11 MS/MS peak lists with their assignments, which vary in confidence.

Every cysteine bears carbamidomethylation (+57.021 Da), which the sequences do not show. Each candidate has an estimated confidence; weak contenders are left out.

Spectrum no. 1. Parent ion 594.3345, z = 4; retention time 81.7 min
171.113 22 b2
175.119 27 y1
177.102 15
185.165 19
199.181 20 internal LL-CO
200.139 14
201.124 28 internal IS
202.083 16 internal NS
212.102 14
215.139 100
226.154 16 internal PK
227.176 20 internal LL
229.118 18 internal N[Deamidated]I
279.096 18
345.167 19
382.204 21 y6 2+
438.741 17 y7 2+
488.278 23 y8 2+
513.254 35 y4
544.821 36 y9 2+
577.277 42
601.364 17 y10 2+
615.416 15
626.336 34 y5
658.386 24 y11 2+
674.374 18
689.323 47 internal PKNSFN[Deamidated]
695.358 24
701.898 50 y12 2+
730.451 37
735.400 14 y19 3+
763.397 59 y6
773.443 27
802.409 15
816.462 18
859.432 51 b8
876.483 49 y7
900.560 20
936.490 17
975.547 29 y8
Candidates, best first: {"GLPKNSFN[Deamidated]ISNLLVLHLSHNR": "40%", "GLPKN[Deamidated]SFNISNLLVLHLSHNR": "30%", "GLPKNSFNISNLLVLHLSHNR isolated at M+1": "25%"}
Protein match: Prolargin (PRELP, P51888)

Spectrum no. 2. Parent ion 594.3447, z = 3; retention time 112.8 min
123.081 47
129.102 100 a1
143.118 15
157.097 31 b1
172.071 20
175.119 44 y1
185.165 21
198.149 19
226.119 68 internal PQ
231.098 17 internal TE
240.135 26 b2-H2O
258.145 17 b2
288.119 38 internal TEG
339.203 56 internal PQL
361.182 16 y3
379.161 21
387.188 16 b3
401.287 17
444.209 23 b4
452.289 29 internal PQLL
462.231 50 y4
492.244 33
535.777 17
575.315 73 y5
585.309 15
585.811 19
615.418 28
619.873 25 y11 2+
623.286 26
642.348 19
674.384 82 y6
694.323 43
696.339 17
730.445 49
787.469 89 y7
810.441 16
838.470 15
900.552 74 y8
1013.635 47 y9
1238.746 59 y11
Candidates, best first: {"[Carbamyl]-ITEGVPQLLIVLTADR": "99%"}
Molecular formula: C79H137N21O25; Explained intensity: 68%; Protein match: Collagen alpha-3(VI) chain (COL6A3, P12111)

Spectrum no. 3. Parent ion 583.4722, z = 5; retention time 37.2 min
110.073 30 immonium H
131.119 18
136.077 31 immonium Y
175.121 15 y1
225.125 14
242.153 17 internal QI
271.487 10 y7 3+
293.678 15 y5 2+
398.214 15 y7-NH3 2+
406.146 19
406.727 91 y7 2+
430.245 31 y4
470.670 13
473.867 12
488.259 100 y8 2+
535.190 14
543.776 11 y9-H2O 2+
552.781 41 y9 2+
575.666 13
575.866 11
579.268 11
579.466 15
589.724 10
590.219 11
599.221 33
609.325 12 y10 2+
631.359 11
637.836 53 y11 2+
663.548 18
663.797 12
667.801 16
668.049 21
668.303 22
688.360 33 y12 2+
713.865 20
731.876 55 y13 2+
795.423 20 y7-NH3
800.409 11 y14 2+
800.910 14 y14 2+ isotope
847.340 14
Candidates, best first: {"[Acetyl]-LQSGEEEEEQIHSTGLEYPERPASR": "90%"}
Molecular formula: C122H189N35O48; Explained intensity: 65%; Protein match: Bone morphogenetic protein 4 (BMP4, P12644)

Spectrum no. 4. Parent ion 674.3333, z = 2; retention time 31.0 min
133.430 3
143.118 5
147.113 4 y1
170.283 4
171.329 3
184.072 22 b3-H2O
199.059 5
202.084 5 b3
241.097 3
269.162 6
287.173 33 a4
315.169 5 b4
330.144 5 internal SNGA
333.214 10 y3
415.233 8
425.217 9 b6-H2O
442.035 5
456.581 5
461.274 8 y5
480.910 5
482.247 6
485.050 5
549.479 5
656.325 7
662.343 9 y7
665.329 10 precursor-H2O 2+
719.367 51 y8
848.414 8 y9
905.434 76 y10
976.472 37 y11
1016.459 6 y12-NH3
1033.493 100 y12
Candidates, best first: {"GSGLGAGQ[Deamidated]GSNGASVK": "95%"}
Molecular formula: C53H90N18O23; Explained intensity: 84%; Protein match: Protein KPLCE (KPLCE, Q5T750)

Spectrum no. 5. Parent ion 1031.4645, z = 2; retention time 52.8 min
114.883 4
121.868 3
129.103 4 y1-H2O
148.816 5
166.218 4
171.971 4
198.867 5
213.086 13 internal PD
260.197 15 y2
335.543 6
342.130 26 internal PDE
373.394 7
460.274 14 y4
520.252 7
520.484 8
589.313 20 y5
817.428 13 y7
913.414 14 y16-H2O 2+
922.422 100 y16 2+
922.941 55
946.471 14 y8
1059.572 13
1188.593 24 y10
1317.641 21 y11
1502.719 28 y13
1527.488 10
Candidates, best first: {"MSPDEGQEELEEVQ[Deamidated]AELK": "99%"}
Molecular formula: C85H136N20O37S; Explained intensity: 70%; Protein match: Putative divalent cation/proton antiporter TMEM165 (TMEM165, Q9HC07)

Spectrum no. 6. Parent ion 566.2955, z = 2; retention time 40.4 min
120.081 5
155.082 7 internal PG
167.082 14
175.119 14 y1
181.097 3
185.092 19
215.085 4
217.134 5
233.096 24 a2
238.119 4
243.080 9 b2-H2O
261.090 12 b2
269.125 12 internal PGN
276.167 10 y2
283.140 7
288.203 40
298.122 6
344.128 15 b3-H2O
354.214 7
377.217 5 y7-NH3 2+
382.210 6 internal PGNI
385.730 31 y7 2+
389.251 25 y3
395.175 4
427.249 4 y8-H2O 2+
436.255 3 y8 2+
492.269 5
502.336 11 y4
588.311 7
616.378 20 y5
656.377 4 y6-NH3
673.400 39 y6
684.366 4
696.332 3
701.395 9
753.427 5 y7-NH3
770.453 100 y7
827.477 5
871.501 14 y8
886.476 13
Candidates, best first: {"EMTPGNILTR": "99%"}
Molecular formula: C47H82N14O16S; Explained intensity: 69%; Protein match: Sodium-coupled neutral amino acid transporter 7 (SLC38A7, Q9NVC3)

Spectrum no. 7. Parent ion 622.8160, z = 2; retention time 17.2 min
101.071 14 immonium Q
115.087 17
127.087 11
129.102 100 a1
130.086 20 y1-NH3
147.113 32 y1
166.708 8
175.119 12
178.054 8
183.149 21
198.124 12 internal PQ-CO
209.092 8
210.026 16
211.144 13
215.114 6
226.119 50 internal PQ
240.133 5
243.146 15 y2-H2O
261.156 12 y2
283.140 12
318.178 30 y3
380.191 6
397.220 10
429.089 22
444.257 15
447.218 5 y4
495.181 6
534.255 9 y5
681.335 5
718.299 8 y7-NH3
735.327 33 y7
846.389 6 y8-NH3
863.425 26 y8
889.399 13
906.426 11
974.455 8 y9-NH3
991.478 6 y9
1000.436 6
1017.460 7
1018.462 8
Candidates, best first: {"[Carbamyl]-LPQKNSSEGNK": "99%"}
Molecular formula: C50H85N17O20; Explained intensity: 61%; Protein match: Receptor-type tyrosine-protein phosphatase C (PTPRC, P08575)

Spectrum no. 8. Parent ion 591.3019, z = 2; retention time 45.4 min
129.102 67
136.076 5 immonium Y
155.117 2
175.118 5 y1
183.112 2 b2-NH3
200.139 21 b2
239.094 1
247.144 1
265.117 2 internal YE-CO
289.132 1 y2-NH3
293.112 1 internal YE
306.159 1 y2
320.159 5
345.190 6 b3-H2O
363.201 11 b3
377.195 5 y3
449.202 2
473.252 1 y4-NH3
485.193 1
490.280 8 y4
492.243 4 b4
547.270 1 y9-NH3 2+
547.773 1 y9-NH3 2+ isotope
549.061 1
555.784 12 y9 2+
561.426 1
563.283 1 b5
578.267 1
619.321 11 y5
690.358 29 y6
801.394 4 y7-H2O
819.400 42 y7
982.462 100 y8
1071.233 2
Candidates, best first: {"AKYEAELAMR": "99%"}
Molecular formula: C51H84N14O16S; Explained intensity: 77%; Protein match: Keratin, type I cuticular Ha2 (KRT32, Q14532)

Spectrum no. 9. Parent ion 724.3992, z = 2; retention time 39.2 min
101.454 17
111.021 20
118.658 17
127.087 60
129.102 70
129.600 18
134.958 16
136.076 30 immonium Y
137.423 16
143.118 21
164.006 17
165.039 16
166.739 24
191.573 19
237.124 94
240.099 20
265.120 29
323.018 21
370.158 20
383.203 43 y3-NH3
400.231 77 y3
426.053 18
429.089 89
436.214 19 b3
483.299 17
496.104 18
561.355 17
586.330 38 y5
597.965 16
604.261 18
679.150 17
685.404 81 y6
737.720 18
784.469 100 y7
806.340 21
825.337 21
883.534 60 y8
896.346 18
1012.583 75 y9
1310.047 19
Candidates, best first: {"[Carbamyl]-TYKEVVVSVPQR": "65%", "TYK[Carbamyl]EVVVSVPQR": "30%"}
The fragments leave the site open.
Protein match: Nuclear pore membrane glycoprotein 210 (NUP210, Q8TEM1)

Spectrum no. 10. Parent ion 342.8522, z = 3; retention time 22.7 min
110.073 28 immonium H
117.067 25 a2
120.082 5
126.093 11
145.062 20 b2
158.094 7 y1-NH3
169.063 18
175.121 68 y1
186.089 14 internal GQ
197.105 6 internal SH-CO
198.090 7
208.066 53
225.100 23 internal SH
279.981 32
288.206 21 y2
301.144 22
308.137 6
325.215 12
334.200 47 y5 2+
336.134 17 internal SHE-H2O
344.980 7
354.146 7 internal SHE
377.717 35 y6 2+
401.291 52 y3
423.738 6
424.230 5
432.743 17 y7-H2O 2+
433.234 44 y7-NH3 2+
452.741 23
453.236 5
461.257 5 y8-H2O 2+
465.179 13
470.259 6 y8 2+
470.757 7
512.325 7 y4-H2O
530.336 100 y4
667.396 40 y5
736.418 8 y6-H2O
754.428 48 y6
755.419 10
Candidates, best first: {"SGQSHELLR": "99%"}
Molecular formula: C42H71N15O15; Explained intensity: 73%; Protein match: Bone morphogenetic protein 4 (BMP4, P12644)

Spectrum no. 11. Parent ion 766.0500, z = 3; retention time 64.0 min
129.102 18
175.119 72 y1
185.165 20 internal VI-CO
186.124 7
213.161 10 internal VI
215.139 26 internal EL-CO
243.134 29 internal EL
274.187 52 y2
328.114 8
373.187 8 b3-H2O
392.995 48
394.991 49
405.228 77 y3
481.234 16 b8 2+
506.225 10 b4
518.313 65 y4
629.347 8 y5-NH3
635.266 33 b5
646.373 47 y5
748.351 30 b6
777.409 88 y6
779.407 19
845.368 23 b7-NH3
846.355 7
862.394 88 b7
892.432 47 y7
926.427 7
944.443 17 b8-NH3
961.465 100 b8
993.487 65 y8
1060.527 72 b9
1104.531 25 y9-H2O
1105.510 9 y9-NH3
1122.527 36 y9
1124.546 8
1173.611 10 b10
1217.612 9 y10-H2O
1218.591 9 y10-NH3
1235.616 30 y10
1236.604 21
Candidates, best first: {"KDFDELNVVIETDMQIMVR isolated at M+1": "90%"}
Molecular formula: C99H163N25O33S2; Explained intensity: 85%; Protein match: Nucleotide exchange factor SIL1 (SIL1, Q9H173)

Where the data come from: The sample was obtained from Homo sapiens. Proteolysis was carried out with trypsin. The data were collected using HCD fragmentation.